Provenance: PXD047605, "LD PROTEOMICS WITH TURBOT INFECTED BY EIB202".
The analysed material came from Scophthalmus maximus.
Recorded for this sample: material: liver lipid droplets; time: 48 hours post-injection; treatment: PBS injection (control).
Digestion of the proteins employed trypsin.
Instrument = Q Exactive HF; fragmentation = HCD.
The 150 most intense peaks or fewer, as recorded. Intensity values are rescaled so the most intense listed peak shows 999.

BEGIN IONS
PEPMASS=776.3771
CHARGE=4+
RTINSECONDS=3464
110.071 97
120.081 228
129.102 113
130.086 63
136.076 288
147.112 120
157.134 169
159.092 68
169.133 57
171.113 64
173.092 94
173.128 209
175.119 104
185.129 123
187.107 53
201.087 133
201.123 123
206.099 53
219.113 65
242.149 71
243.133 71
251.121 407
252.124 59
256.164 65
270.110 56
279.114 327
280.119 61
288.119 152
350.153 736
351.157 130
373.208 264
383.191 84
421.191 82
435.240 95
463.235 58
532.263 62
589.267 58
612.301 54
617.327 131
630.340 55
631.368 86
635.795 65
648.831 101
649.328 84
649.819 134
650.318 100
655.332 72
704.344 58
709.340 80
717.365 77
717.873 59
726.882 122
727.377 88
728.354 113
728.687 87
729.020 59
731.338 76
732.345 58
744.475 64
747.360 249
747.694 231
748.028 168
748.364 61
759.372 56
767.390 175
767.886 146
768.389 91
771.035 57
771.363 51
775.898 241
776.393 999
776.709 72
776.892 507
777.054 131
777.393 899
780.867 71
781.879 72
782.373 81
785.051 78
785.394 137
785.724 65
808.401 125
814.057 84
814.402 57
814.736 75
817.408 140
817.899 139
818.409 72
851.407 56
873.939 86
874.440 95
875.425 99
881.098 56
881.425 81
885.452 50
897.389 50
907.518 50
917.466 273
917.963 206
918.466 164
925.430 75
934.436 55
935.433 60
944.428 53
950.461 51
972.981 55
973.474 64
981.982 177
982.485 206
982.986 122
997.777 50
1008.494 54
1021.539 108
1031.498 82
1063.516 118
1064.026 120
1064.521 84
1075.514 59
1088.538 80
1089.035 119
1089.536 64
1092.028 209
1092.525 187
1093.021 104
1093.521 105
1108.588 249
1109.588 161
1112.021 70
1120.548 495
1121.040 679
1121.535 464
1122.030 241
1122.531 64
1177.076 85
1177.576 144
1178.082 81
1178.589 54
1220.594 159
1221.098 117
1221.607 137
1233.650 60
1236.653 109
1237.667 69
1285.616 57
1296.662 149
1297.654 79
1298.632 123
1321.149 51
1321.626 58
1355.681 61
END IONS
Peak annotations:
y1	147.11
y3	373.21
y3++	187.11
y6	630.34
y7	767.39
y12	1296.66
y12++	648.83
y13++	717.37
y14++	781.88
y15++	817.41
y16++	873.94
y17++	917.47
y18++	981.98
y19++	1063.52
y19+++	709.34
y20++	1092.03
y20+++	728.35
y21++	1120.55
y21+++	747.36
y22++	1177.08
y22+++	785.05
y23++	1220.59
y23+++	814.06
b2	279.11
b3	350.15
b4	463.24
y1-H2O	129.10
y1-NH3	130.09
y15-H2O++	808.40
y18-H2O++	972.98
y21-CH4SO++	1088.54
y21-NH3++	1112.02
a2	251.12
a4	435.24
internal AI-CO	157.13
internal LG	171.11
internal AE-CO	173.09
internal SL-CO	173.13
internal AI	185.13
internal AE	201.09
internal SL	201.12
internal FA	219.11
internal AIA	256.16
internal AES-H2O	270.11
internal AES	288.12
imm. H	110.07
imm. F	120.08
imm. Y	136.08
a2 iso1	252.12
b2 iso1	280.12
b3 iso1	351.16
y12++ iso1	649.33
y20+++ iso1	728.69
y20+++ iso2	729.02
y21+++ iso1	747.69
y21+++ iso2	748.03
y21+++ iso3	748.36
y7 iso1	768.39
y16++ iso1	874.44
y17++ iso1	917.96
y17++ iso2	918.47
y18-H2O++ iso1	973.47
y18++ iso1	982.49
y18++ iso2	982.99
y19++ iso1	1064.03
y19++ iso2	1064.52
y21-CH4SO++ iso1	1089.04
y21-CH4SO++ iso2	1089.54
y20++ iso1	1092.53
y20++ iso2	1093.02
y20++ iso3	1093.52
y21++ iso1	1121.04
y21++ iso2	1121.54
y21++ iso3	1122.03
y22++ iso1	1177.58
y22++ iso2	1178.08
y22++ iso3	1178.59
y23++ iso1	1221.10
y23++ iso2	1221.61
y12 iso1	1297.65
Proposed sequence: MFAIAESLGGYESLAEHPAIM[Oxidation]THASVPEK
Confidence: firm
Modifications: oxidation on M21
Elemental formula: C137H212N34O44S2
Intensity explained: 61%
Backbone bonds with an ion: 19 of 28
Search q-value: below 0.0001
Neutral mass: 3101.479 Da